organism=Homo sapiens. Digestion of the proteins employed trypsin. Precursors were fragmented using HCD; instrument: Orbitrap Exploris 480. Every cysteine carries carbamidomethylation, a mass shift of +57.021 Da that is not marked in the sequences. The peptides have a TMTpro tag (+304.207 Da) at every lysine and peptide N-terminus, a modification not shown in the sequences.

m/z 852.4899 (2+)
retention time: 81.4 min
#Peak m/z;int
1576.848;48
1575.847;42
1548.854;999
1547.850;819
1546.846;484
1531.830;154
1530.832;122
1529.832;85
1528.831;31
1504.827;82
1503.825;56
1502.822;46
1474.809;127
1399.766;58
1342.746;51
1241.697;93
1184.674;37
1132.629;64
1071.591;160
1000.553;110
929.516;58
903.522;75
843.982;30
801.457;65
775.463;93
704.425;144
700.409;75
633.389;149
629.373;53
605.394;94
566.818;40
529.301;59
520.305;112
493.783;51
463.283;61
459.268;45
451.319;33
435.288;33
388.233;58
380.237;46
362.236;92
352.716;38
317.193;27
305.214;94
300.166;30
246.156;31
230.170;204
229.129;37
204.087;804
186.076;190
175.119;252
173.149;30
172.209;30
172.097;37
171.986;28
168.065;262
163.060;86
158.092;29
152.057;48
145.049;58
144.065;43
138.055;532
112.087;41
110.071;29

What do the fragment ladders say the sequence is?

Precursor at m/z 852.4899 and 2+, hence neutral mass 1702.965 Da.

y ions, from the C-terminus, starting at water plus a proton (19.018):
y1 175.119: +156.101 = R
y2 246.156: +71.037 = A
y3 317.193: +71.037 = A
y4 388.233: +71.040 = A
y5 459.268: +71.035 = A
y7 629.373: +170.105 = a mass that would fit A + V, or G + L/I
y8 700.409: +71.036 = A
y9 801.457: +101.048 = T
y10 929.516: +128.059 = Q
y11 1000.553: +71.037 = A
y12 1071.591: +71.038 = A
y13 1184.674: +113.083 = L/I
y14 1241.697: +57.023 = G
y15 1342.746: +101.049 = T
From the last y ion to the whole peptide (MH+): 361.23 = G with the terminal +304.21

For the b series, read from the N-terminus and start from a proton (1.007):
b1 362.236: +361.229 = G with the terminal +304.21
b2 463.283: +101.047 = T
b3 520.305: +57.022 = G
b4 633.389: +113.084 = L/I
b5 704.425: +71.036 = A
b6 775.463: +71.038 = A
b7 903.522: +128.059 = Q
b? 1132.629: +229.107 = a mass that would fit Q + T

The complement of y 629.373 lies 57.02 from b 1132.629: G
The complement of y 459.268 lies 113.08 from b 1132.629: L/I

The peptide assignment is GTGIAAQTAGIAAAAR, for which the calculated mass is 1702.965 Da. These steps cannot tell L from I.

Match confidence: confident, 99%
Peak identities:
175.119  y1+
1071.591  y12+
633.389  b4+
704.425  b5+
520.305  b3+
1000.553  y11+
605.394  a4+
305.214  intact tag
1241.697  y14+
775.463  b6+
362.236  b1+
700.409  y8+
903.522  b7+
801.457  y9+
1132.629  b10+
463.283  b2+
929.516  y10+
388.233  y4+
629.373  y7+
1342.746  y15+
459.268  y5+
112.087  immonium R-NH3
1184.674  y13+
229.129  y2-NH3+
435.288  a2+
246.156  y2+
300.166  y3-NH3+
843.982  precursor-NH3++
158.092  y1-NH3+
317.193  y3+